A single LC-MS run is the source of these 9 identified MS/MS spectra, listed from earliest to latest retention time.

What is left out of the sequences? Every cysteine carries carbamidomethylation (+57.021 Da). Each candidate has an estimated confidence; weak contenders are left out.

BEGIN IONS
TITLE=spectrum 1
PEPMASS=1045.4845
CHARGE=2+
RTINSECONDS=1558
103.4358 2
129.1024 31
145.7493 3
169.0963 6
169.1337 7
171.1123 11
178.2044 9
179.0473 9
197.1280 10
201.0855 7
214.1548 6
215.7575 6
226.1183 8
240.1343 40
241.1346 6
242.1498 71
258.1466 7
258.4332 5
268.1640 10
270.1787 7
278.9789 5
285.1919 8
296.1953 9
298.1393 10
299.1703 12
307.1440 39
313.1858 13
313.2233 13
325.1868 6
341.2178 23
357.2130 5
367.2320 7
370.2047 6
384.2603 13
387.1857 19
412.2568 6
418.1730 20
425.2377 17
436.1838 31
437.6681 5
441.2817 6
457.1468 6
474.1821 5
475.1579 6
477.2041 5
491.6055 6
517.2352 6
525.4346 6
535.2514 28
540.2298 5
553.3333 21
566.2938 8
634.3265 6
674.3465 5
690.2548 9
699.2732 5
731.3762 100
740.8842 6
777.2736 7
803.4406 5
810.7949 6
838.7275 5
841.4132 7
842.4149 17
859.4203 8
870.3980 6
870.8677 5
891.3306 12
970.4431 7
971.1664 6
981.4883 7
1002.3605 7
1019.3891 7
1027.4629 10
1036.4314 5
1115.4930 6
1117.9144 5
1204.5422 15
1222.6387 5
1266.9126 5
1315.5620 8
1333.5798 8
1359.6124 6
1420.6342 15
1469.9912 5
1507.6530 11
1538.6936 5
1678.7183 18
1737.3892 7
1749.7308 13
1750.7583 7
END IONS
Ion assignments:
- 731.3762: y6
- 242.1498: b3
- 240.1343: internal EK-H2O
- 307.1440: y2
- 436.1838: y3
- 535.2514: y4
- 341.2178: b4
- 553.3333: internal PVVEK
- 418.1730: y3-H2O
- 1678.7183: y15
- 842.4149: y7-NH3
- 425.2377: internal PVVE
- 1204.5422: y10
- 1420.6342: y12
- 1749.7308: y16
- 313.2233: a4
- 384.2603: a5
- 171.1123: internal GI
- 1507.6530: y13
- 197.1280: internal PV
- 296.1953: internal PVV
- 179.0473: y1
- 1315.5620: y11-H2O
- 859.4203: y7
- 1333.5798: y11
- 226.1183: internal QP
- 566.2938: b7-NH3
- 841.4132: y7-H2O
- 258.1466: internal EK
- 169.1337: internal PV-CO
- 270.1787: internal GIV
- 1359.6124: b14
- 412.2568: b5
- 214.1548: a3
- 475.1579: internal ECGQ
- 634.3265: y5
- 325.1868: internal QPV
- 517.2352: y4-H2O
- 1538.6936: b16-NH3
- 357.2130: internal VEK
Peptide: AGIVAGNSSECGQQPVVEKC - 0.99
PTMs: only the fixed ones
Formula: C84H140N26O32S2
Monoisotopic mass: 2088.9568 Da
Precursor error: -1.1 ppm
Share of listed intensity explained: 64%

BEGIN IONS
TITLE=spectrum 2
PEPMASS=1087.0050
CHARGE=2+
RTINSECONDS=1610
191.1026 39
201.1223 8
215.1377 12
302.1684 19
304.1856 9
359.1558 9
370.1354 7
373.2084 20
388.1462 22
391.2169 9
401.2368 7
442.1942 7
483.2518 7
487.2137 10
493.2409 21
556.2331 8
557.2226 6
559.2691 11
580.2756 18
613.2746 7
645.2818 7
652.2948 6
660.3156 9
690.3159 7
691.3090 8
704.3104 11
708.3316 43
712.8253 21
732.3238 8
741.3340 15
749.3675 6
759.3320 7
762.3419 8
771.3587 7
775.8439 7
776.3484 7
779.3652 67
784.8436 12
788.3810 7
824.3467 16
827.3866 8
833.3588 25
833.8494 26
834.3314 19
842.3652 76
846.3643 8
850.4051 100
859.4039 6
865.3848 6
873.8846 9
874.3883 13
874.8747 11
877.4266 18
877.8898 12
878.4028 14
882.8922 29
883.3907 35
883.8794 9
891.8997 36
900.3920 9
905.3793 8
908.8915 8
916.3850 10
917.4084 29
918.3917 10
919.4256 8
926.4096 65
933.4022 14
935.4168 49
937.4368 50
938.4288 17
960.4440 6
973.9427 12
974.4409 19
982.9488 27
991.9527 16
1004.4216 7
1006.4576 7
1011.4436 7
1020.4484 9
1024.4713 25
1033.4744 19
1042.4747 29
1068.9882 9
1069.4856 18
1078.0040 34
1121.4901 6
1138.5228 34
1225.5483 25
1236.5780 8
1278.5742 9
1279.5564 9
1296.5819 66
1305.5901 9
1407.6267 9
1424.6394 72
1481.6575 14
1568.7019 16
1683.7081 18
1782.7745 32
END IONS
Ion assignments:
- 850.4051: b9
- 842.3652: b18++
- 1424.6394: b15
- 779.3652: b8
- 1296.5819: b14
- 926.4096: b20-H2O++
- 937.4368: b10
- 935.4168: b20++
- 708.3316: b7
- 191.1026: y2
- 891.8997: b19++
- 883.3907: b19-NH3++
- 1138.5228: b12
- 1078.0040: precursor-H2O++
- 1782.7745: b19
- 882.8922: b19-H2O++
- 1042.4747: b22++
- 982.9488: b21-H2O++
- 833.8494: b18-NH3++
- 1225.5483: b13
- 833.3588: b18-H2O++
- 1024.4713: b11
- 388.1462: internal QGSD
- 493.2409: b5
- 712.8253: b15++
- 373.2084: y4-H2O
- 302.1684: internal SLT
- 1033.4744: b22-H2O++
- 877.4266: y9
- 1683.7081: b18
- 580.2756: b6
- 991.9527: b21++
- 1568.7019: b17
- 741.3340: b16++
- 1481.6575: b16
- 784.8436: b17++
- 215.1377: internal LT
- 704.3104: b15-NH3++
- 359.1558: internal GSDV
- 1407.6267: b15-NH3
- 1279.5564: b14-NH3
- 391.2169: y4
- 304.1856: y3
- 1278.5742: b14-H2O
- 1305.5901: y14-H2O
- 691.3090: b7-NH3
- 201.1223: internal SL
- 919.4256: b10-H2O
- 1236.5780: y13
- 732.3238: b16-H2O++
- 762.3419: b8-NH3
- 776.3484: b17-NH3++
- 1006.4576: b11-H2O
- 613.2746: b13++
- 775.8439: b17-H2O++
- 401.2368: internal VSLT
- 690.3159: b7-H2O
- 1121.4901: b12-NH3
- 749.3675: y8
- 859.4039: y9-H2O
Peptide: KGGSYSQAASSNSAQGSDVSLTA - 0.99
PTMs: none
Formula: C87H141N27O38
Monoisotopic mass: 2171.9931 Da
Precursor error: +1.1 ppm
Share of listed intensity explained: 77%

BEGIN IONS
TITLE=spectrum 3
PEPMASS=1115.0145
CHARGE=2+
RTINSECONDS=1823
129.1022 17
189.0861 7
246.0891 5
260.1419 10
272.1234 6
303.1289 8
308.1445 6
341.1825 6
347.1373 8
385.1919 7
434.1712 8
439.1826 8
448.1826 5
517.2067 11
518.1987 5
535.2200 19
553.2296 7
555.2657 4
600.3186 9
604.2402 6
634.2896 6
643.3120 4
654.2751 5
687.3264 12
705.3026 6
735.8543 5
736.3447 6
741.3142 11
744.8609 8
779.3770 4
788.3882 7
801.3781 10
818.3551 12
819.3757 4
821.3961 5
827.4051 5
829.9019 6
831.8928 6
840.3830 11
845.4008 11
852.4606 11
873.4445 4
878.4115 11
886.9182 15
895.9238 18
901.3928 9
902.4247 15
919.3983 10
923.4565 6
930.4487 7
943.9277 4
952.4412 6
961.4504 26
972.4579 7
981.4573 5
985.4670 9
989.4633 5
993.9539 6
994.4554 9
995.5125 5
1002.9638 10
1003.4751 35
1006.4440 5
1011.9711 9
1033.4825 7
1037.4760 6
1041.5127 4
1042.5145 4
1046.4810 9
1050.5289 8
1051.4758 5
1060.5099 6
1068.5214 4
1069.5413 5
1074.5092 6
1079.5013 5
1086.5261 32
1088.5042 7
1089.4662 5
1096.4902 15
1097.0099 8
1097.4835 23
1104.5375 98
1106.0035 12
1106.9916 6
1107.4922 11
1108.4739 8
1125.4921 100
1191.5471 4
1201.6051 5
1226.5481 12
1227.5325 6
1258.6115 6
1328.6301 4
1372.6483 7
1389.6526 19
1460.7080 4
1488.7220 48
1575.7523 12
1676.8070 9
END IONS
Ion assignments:
- 1125.4921: y11
- 1104.5375: b11
- 1488.7220: b15
- 1003.4751: b10
- 1086.5261: b11-H2O
- 961.4504: b19++
- 535.2200: y5-H2O
- 1389.6526: b14
- 895.9238: b18++
- 886.9182: b18-H2O++
- 902.4247: b9
- 1575.7523: b16
- 1106.0035: precursor-H2O++
- 1226.5481: y12
- 840.3830: y8
- 741.3142: y7
- 1107.4922: y11-H2O
- 260.1419: b2
- 801.3781: b8
- 1002.9638: b20-H2O++
- 1011.9711: b20++
- 1046.4810: b21-H2O++
- 985.4670: b10-H2O
- 600.3186: b6
- 1676.8070: b17
- 434.1712: internal STNM
- 1108.4739: y11-NH3
- 347.1373: internal TNM
- 744.8609: b15++
- 303.1289: internal SNT
- 439.1826: y4
- 385.1919: internal PGMV
- 189.0861: y2-H2O
- 788.3882: b16++
- 1372.6483: b14-NH3
- 553.2296: y5
- 952.4412: b19-H2O++
- 736.3447: b15-NH3++
- 341.1825: internal PTAA
- 308.1445: y3
- 1258.6115: b13
- 829.9019: b17-H2O++
- 246.0891: internal NM
- 1201.6051: b12
- 654.2751: y6
- 735.8543: b15-H2O++
- 779.3770: b16-H2O++
Peptide: MKPTAASNTTTPGMVSTNMTST - 0.98
PTMs: none
Formula: C89H153N25O35S3
Monoisotopic mass: 2228.0123 Da
Precursor error: +1.0 ppm
Share of listed intensity explained: 66%

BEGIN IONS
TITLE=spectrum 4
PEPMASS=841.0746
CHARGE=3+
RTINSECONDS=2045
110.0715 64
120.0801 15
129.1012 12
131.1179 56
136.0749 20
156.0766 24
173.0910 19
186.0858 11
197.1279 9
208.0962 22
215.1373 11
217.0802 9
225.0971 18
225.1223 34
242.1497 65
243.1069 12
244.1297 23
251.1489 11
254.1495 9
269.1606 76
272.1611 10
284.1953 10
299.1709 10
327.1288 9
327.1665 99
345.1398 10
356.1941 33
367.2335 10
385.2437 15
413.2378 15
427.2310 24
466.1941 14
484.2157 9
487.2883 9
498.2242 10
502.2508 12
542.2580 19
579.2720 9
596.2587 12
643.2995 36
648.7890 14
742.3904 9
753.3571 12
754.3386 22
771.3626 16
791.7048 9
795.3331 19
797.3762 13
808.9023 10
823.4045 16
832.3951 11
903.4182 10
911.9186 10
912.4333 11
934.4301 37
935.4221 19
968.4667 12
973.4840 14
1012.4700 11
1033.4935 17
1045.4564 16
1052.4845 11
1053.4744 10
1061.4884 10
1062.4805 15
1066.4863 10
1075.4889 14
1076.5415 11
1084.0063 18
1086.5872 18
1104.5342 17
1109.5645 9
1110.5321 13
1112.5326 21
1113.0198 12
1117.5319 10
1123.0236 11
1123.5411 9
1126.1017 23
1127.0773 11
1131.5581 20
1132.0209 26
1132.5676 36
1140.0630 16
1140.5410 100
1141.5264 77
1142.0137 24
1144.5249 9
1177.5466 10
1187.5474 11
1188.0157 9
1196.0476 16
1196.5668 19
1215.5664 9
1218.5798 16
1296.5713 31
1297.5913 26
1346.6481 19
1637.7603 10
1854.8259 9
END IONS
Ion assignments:
- 1140.5410: y21++
- 269.1606: y2
- 242.1497: b2
- 110.0715: imm H
- 934.4301: y8
- 643.2995: y6
- 225.1223: b2-NH3
- 356.1941: b4
- 1132.0209: y21-NH3++
- 427.2310: y4
- 754.3386: y7-NH3
- 136.0749: imm Y
- 542.2580: y5
- 1045.4564: y9-NH3
- 771.3626: y7
- 1196.0476: y22-NH3++
- 120.0801: imm F
- 1062.4805: y9
- 1110.5321: b11-NH3
- 243.1069: internal QGG
- 968.4667: y17++
- 753.3571: y7-H2O
- 251.1489: y2-H2O
- 345.1398: internal QTD
- 299.1709: b3
- 903.4182: y16-NH3++
- 911.9186: y16++
- 327.1288: internal QTD-H2O
- 1109.5645: b11-H2O
Peptide: IQGGTEIQRGSFANQYQTDASHL - 0.99
PTMs: none
Formula: C107H165N33O38
Monoisotopic mass: 2520.1993 Da
Precursor error: +1.0 ppm
Share of listed intensity explained: 39%

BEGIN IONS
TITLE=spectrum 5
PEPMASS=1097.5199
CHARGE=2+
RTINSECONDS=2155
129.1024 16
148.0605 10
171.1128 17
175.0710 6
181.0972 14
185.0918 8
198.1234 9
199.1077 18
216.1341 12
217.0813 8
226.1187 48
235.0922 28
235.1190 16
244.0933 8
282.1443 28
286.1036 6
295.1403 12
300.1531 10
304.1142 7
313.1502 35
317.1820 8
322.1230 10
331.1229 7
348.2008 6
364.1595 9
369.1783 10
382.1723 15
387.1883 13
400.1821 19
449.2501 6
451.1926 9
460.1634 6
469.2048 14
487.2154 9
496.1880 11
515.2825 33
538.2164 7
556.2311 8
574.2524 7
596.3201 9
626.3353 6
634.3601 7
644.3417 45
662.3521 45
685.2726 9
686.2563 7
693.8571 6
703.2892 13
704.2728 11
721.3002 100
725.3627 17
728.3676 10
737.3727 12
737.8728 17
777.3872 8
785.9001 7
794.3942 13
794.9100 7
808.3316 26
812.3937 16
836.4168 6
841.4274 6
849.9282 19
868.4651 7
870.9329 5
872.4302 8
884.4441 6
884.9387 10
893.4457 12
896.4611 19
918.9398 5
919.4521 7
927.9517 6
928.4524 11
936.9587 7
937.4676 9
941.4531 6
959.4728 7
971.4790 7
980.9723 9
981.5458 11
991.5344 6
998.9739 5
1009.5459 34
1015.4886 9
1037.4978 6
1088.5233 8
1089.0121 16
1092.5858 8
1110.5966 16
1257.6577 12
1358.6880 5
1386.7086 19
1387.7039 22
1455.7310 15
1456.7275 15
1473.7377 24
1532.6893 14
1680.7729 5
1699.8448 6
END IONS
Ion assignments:
- 721.3002: y7
- 226.1187: internal PQ
- 644.3417: b6-H2O
- 662.3521: b6
- 313.1502: internal SPQ
- 1009.5459: b9
- 515.2825: b5
- 235.0922: y2
- 282.1443: b3-H2O
- 808.3316: y8
- 1473.7377: b13
- 1387.7039: b12 isotope
- 1386.7086: b12
- 896.4611: b8
- 400.1821: internal SPQS
- 849.9282: b15++
- 199.1077: b2
- 725.3627: internal PHLTFE
- 171.1128: a2
- 737.8728: b13++ isotope
- 1110.5966: b10
- 235.1190: internal PH
- 1089.0121: precursor-NH3++
- 1456.7275: b13-H2O isotope
- 1455.7310: b13-H2O
- 1532.6893: y14
- 181.0972: b2-H2O
- 703.2892: y7-H2O
- 387.1883: b4
- 737.3727: b13++
- 1257.6577: b11
- 893.4457: b16++
- 295.1403: internal SPQ-H2O
- 216.1341: internal SK
- 928.4524: b17-NH3++
- 496.1880: y5
- 981.5458: a9
- 704.2728: y7-NH3
- 322.1230: y3
- 369.1783: b4-H2O
- 884.9387: b16-NH3++
- 300.1531: b3
- 148.0605: y1
- 728.3676: b13-H2O++
- 937.4676: b17++ isotope
- 487.2154: internal PQSSS
- 596.3201: internal PHLTF
- 198.1234: internal PQ-CO
- 1015.4886: b19-NH3++
- 217.0813: y2-H2O
- 777.3872: b14-NH3++
- 185.0918: internal SP
- 1088.5233: precursor-H2O++
- 1092.5858: b10-H2O
- 317.1820: internal TSK
- 634.3601: a6
- 785.9001: b14++
- 971.4790: b18-H2O++
- 868.4651: a8
- 304.1142: y3-H2O
- 936.9587: b17++
- 927.9517: b17-H2O++
- 693.8571: b12++
- 449.2501: internal PHLT
- 884.4441: b16-H2O++
- 991.5344: b9-H2O
- 175.0710: internal SS
- 348.2008: internal PHL
Peptide: PTTSKFPHLTFESPQSSSSE - 0.99
PTMs: none
Formula: C96H144N24O35
Monoisotopic mass: 2193.0226 Da
Precursor error: +1.2 ppm
Share of listed intensity explained: 81%

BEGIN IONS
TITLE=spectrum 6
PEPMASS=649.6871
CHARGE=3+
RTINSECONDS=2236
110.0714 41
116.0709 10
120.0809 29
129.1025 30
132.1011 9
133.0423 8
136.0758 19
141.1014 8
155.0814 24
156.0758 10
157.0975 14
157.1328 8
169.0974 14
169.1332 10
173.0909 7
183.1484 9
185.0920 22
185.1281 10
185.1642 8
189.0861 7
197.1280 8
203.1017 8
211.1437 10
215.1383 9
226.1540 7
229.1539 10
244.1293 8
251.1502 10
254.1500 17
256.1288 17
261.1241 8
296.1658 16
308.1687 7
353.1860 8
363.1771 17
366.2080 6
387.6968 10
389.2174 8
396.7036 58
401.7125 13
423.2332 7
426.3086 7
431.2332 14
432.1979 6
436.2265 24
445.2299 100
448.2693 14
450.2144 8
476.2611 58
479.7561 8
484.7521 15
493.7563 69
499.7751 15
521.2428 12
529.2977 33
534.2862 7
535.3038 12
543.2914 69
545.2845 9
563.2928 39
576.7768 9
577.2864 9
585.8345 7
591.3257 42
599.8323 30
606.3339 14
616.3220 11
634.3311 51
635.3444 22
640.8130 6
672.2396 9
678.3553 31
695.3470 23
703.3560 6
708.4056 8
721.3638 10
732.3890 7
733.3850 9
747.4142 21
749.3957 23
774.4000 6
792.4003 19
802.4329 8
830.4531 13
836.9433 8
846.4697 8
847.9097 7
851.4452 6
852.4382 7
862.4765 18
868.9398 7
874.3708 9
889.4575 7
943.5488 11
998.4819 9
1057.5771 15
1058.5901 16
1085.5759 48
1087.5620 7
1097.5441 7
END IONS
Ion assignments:
- 445.2299: b9++
- 543.2914: b11++
- 493.7563: b10++
- 476.2611: internal PAGHL
- 396.7036: b8++
- 634.3311: internal PREGPP
- 1085.5759: b11
- 591.3257: y6
- 110.0714: imm H
- 678.3553: y7
- 599.8323: b12++
- 436.2265: b9-H2O++
- 155.0814: internal GP
- 695.3470: b7
- 749.3957: y8
- 635.3444: b13++
- 185.0920: b2
- 792.4003: b8
- 862.4765: y9
- 363.1771: internal PAGH
- 256.1288: b3
- 1058.5901: y11
- 296.1658: y6++
- 484.7521: b10-H2O++
- 1057.5771: a11
- 169.0974: internal PA
- 157.0975: a2
- 116.0709: y1
- 169.1332: internal PV-CO
- 185.1281: internal LA
- 211.1437: y2-H2O
- 251.1502: internal HL
- 387.6968: b8-H2O++
- 229.1539: y2
- 197.1280: internal PV
- 353.1860: b4
- 846.4697: y17++
- 157.1328: internal LA-CO
- 141.1014: internal PA-CO
- 889.4575: b9
- 423.2332: y4
- 534.2862: b11-H2O++
- 366.2080: y3
- 851.4452: b18-NH3++
Peptide: SPAPREGPPPVLASPAGHLP - 0.99
PTMs: none
Formula: C88H139N25O25
Monoisotopic mass: 1946.0374 Da
Precursor error: +1.1 ppm
Share of listed intensity explained: 63%

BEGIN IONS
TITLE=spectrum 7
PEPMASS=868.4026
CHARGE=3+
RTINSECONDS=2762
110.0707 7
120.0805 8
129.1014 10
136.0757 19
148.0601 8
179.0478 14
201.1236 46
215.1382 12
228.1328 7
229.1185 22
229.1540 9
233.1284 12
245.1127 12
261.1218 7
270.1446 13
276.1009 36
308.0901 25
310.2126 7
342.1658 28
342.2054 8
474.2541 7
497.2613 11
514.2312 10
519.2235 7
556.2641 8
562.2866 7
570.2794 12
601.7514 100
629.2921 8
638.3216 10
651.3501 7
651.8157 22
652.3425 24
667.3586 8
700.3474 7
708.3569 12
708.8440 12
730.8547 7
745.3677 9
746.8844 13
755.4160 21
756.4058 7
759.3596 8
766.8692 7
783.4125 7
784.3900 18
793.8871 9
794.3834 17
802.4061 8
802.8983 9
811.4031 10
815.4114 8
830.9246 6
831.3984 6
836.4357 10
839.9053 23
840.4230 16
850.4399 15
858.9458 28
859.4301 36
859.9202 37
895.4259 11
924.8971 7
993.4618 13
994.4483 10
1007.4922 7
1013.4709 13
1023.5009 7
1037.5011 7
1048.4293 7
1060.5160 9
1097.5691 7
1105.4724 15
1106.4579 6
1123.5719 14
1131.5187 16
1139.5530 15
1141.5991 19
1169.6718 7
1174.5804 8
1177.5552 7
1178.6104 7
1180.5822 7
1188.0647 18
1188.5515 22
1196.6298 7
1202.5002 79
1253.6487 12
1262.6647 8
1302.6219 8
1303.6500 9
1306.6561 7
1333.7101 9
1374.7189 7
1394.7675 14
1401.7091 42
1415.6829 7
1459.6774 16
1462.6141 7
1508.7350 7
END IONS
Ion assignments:
- 601.7514: y10++
- 1202.5002: y10
- 201.1236: a2
- 1401.7091: b12
- 308.0901: y2
- 229.1185: b2
- 755.4160: b6
- 1141.5991: b10
- 136.0757: imm Y
- 1188.0647: y20++
- 1131.5187: y19++
- 1139.5530: b20-H2O++
- 1123.5719: b10-H2O
- 120.0805: imm F
- 148.0601: y1
- 342.2054: b3
- 1048.4293: y8
- 110.0707: imm H
- 1462.6141: y12
- 562.2866: b10-H2O++
- 924.8971: y16++
Peptide: DIIYLHPSTTPYPGGFKCFTCE - 0.90
PTMs: only the fixed ones
Formula: C119H171N27O35S2
Monoisotopic mass: 2602.1872 Da
Precursor error: -0.5 ppm
Share of listed intensity explained: 35%

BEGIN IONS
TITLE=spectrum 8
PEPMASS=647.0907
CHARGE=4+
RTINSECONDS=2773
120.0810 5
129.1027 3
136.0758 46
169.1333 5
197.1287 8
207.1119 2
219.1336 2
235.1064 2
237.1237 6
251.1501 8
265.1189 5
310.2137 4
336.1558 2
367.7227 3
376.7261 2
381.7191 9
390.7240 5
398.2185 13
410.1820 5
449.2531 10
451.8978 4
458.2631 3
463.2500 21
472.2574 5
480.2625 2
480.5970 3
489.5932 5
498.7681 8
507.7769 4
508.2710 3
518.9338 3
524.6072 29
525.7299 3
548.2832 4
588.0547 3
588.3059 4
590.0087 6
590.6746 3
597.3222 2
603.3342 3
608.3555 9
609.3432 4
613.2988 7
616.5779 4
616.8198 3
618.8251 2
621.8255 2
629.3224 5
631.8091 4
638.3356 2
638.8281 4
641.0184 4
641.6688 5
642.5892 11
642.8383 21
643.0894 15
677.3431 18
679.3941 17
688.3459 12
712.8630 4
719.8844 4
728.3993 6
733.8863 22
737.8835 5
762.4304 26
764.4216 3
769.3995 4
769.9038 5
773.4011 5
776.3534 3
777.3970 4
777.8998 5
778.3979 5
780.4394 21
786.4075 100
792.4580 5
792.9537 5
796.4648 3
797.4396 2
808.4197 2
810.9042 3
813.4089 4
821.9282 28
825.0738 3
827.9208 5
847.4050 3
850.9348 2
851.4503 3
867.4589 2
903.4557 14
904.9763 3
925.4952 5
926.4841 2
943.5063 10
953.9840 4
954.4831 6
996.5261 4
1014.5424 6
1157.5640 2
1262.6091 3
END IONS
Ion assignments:
- 786.4075: y14++
- 136.0758: imm Y
- 524.6072: y14+++
- 821.9282: y15++
- 762.4304: b7-H2O
- 463.2500: b8-H2O++
- 642.8383: precursor-NH3++++
- 780.4394: b7
- 679.3941: b6
- 643.0894: precursor-NH3++++ isotope
- 903.4557: y16++
- 398.2185: b3
- 688.3459: y12++
- 642.5892: precursor-H2O++++
- 943.5063: b8
- 381.7191: b7-H2O++
- 608.3555: b5
- 197.1287: internal PV
- 251.1501: b2
- 498.7681: b9-H2O++
- 613.2988: y5
- 954.4831: y17++ isotope
- 1014.5424: b9
- 237.1237: internal TY-CO
- 472.2574: b8++
- 120.0810: imm F
- 737.8835: y13++
- 925.4952: b8-H2O
- 390.7240: b7++
- 778.3979: y14-NH3++ isotope
- 777.8998: y14-NH3++
- 265.1189: internal TY
- 169.1333: internal PV-CO
- 777.3970: y14-H2O++
- 813.4089: y15-NH3++
- 953.9840: y17++
- 548.2832: y15+++
- 631.8091: y11++
- 996.5261: b9-H2O
- 507.7769: b9++
- 310.2137: internal PVI
- 1262.6091: y11
- 847.4050: y7
- 776.3534: y6
- 336.1558: internal ATY
- 1157.5640: y10-H2O
- 235.1064: internal YA
- 219.1336: y2
- 597.3222: internal PVISAE
- 207.1119: internal YA-CO
Peptide: IHFPLATYAPVISAEKAYHEQLS - 0.99
PTMs: none
Formula: C121H181N29O34
Monoisotopic mass: 2584.3326 Da
Precursor error: +0.4 ppm
Share of listed intensity explained: 72%

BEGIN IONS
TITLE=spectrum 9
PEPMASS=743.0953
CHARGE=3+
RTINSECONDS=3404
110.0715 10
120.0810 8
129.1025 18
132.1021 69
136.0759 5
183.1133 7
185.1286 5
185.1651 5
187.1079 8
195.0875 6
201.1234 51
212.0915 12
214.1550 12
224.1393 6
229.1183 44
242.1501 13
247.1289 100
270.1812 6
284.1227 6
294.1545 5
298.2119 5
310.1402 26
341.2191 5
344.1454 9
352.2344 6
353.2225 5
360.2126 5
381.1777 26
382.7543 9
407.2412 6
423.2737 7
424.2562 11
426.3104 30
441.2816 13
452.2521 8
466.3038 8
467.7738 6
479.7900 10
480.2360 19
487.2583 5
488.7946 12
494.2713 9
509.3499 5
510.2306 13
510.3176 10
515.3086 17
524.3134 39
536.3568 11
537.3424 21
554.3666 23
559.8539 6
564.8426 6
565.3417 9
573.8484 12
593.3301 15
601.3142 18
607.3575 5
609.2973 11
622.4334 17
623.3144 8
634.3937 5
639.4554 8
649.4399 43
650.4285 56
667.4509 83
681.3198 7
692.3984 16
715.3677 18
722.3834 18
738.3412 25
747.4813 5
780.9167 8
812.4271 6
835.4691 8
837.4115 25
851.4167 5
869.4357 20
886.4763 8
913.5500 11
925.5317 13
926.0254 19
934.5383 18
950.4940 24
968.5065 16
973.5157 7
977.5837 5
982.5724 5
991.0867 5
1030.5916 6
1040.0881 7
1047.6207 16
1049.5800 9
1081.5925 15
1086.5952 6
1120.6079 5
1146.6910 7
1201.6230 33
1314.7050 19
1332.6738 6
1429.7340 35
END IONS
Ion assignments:
- 247.1289: y2
- 667.4509: b6
- 132.1021: y1
- 650.4285: b6-NH3
- 201.1234: internal SL
- 229.1183: y2-H2O
- 649.4399: b6-H2O
- 524.3134: b10++
- 426.3104: internal LKAL
- 310.1402: internal PPD
- 381.1777: internal PPDA
- 950.4940: y9-H2O
- 554.3666: b5
- 537.3424: b5-NH3
- 869.4357: y8
- 926.0254: b18-NH3++
- 934.5383: b18++
- 515.3086: b10-H2O++
- 968.5065: y9
- 1047.6207: b10
- 1081.5925: y10
- 593.3301: internal PPDAVL
- 925.5317: b18-H2O++
- 242.1501: b2
- 441.2816: b4
- 214.1550: a2
- 573.8484: b11++
- 488.7946: b9++
- 536.3568: b5-H2O
- 424.2562: b4-NH3
- 479.7900: b9-H2O++
- 110.0715: imm H
- 344.1454: internal DLD
- 382.7543: b7++
- 639.4554: a6
- 780.9167: y15++
- 183.1133: internal SL-H2O
- 423.2737: b4-H2O
- 1040.0881: b20-NH3++
- 1146.6910: b11
- 195.0875: internal GH
- 1030.5916: b10-NH3
- 352.2344: b3-H2O
- 407.2412: internal LVGH
- 270.1812: internal LVG
- 564.8426: b11-H2O++
- 284.1227: internal PDA
- 224.1393: b2-H2O
- 353.2225: b3-NH3
- 298.2119: internal ALL
- 294.1545: internal VGH
- 982.5724: b19-NH3++
- 747.4813: b7-NH3
- 185.1286: internal AL
- 360.2126: y3
- 991.0867: b19++
Peptide: QLKALLPPDAVLVGHSLDLDL - 0.99
PTMs: none
Formula: C102H171N25O30
Monoisotopic mass: 2226.2624 Da
Precursor error: +0.8 ppm
Share of listed intensity explained: 68%

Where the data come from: The sample: run type: standard. Frag. method: HCD. Origin: chemical peptide synthesis.